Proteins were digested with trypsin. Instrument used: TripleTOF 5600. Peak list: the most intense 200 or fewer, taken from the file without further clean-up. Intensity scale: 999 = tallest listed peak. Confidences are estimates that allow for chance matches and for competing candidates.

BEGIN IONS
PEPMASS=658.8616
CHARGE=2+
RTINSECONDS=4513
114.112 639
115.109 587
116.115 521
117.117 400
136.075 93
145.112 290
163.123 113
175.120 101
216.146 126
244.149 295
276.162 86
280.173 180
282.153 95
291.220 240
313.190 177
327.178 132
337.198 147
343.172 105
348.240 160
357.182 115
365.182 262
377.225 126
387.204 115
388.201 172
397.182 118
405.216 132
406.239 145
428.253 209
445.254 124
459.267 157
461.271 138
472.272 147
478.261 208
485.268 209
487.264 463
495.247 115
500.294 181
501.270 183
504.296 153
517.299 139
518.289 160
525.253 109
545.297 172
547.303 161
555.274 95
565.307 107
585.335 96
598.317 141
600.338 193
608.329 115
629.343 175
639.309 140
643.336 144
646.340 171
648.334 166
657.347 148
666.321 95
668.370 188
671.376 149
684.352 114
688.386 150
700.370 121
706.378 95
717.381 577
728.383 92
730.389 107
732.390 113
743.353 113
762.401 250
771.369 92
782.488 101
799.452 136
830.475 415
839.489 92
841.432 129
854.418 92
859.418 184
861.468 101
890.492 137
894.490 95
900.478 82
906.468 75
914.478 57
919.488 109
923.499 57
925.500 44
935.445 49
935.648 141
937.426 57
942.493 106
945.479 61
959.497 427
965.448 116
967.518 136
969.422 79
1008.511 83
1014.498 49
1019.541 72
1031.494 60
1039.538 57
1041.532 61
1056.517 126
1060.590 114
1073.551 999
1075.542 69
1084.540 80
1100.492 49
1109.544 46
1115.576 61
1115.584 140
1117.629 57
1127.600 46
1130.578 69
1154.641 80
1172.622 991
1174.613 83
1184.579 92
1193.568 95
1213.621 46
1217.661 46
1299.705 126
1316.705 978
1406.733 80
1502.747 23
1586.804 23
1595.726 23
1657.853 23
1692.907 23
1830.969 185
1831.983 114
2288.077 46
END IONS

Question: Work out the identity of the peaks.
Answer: 114.11 tag reporter; 115.11 tag reporter; 116.12 tag reporter; 117.12 tag reporter; 175.12 y1; 387.20 y3-H2O; 405.22 y3; 459.27 a3; 487.26 b3; 501.27 y4-NH3; 518.29 y4; 600.34 b4; 646.34 y5; 671.38 b5; 700.37 y6-NH3; 717.38 y6; 799.45 b6; 830.48 y7; 942.49 y8-NH3; 959.50 y8; 1056.52 y9-NH3; 1073.55 y9

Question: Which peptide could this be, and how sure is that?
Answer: (itraq4)-VNEIAQLTER, 99%